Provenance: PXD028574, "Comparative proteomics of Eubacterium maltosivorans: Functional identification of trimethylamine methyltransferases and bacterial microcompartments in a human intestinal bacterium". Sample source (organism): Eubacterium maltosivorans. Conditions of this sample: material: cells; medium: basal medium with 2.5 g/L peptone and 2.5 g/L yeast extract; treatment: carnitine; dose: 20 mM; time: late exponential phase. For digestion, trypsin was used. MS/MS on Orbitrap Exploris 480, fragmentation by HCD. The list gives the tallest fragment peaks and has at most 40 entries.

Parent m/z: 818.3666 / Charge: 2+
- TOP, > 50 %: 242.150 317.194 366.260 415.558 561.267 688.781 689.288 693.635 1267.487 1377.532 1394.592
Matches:
- IQQNSM[Oxidation]EEVEDAAR, probability 0.60
Annotated peaks: 317.194 = y3, 561.267 = y5, 1394.592 = y12, 242.150 = b2, 1377.532 = y12-NH3, 688.781 = y12-H2O 2+, 689.288 = y12-NH3 2+